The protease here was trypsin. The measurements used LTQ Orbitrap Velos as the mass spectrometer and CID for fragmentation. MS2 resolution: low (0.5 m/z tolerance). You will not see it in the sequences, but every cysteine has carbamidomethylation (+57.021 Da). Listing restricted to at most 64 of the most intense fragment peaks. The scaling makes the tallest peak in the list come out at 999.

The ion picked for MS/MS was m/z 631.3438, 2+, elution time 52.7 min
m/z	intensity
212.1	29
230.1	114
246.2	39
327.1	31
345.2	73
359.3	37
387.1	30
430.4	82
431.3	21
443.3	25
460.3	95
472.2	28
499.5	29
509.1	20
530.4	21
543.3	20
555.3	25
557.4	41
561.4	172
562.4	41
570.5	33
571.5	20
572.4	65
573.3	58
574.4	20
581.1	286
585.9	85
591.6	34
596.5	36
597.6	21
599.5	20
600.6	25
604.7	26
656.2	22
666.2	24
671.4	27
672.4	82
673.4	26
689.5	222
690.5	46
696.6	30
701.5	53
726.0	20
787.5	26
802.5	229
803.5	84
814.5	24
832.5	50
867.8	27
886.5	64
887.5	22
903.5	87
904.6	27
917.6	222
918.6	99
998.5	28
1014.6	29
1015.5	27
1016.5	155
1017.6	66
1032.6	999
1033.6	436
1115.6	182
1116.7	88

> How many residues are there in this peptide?
The peptide has 11 residues.

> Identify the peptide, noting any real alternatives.
TKDDLQMALVK
Assignment confidence: almost certain, 99%

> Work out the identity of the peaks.
246.2 = y2+, 359.3 = y3+, 430.4 = y4+, 561.4 = y5+, 689.5 = y6+, 802.5 = y7+, 917.6 = y8+, 1032.6 = y9+, 581.1 = y10++, 230.1 = b2+, 345.2 = b3+, 460.3 = b4+, 573.3 = b5+, 701.5 = b6+, 832.5 = b7+, 903.5 = b8+, 1016.5 = b9+, 1115.6 = b10+, 671.4 = y6-H2O+, 672.4 = y6-NH3+, 1014.6 = y9-H2O+, 212.1 = b2-H2O+, 327.1 = b3-H2O+, 443.3 = b4-NH3+, 555.3 = b5-H2O+, 814.5 = b7-H2O+, 886.5 = b8-NH3+, 998.5 = b9-H2O+, 431.3 = y4+ 13C, 562.4 = y5+ 13C, 574.4 = b5+ 13C, 690.5 = y6+ 13C, 803.5 = y7+ 13C, 887.5 = b8-NH3+ 13C, 904.6 = b8+ 13C, 918.6 = y8+ 13C, 1017.6 = b9+ 13C, 1033.6 = y9+ 13C, 1116.7 = b10+ 13C